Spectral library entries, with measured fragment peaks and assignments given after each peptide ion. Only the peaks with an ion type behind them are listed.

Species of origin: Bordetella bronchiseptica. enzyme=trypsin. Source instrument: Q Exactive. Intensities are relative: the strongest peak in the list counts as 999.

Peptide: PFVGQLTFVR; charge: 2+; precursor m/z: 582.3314
120.08 237 F immonium
158.09 17 y1-NH3
175.12 185 y1
186.09 29 internal GQ
217.13 999 a2
219.15 101 internal FV-CO
245.13 647 b2
247.14 43 internal FV
257.16 46 y2-NH3
274.19 22 y2
285.15 44 internal VGQ
299.17 17 internal GQL
344.20 71 b3
404.23 26 y3-NH3
421.25 27 y3
522.30 94 y4
529.28 17 b5
618.36 16 y5-NH3
635.39 83 y5
763.45 74 y6
820.47 552 y7
919.54 556 y8
1049.58 21 y9-NH3
1066.60 249 y9
Est. probability: 99%

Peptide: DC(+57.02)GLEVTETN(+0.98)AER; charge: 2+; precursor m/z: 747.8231
102.06 263 E immonium
175.12 999 y1
276.07 201 b2
333.09 612 b3
375.20 337 y3
821.36 499 y7
920.43 457 y8
1049.48 430 y9
1219.57 170 y11
Est. probability: 95%

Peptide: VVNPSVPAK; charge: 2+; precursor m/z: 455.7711
129.10 499 y1-H2O
130.09 170 y1-NH3
141.10 74 internal PA-CO
147.11 305 y1
167.08 89 internal PS-H2O
169.10 110 internal PA
171.15 985 a2
185.09 70 internal PS
199.14 358 b2
212.10 143 internal NP
214.12 97 internal VN
218.15 105 y2
281.12 232 internal NPS-H2O
297.19 53 y3-H2O
299.14 43 internal NPS
299.68 94 y6++
313.19 73 b3
315.20 999 y3
414.27 68 y4
501.30 67 y5
598.36 344 y6
712.40 150 y7
Est. probability: 99%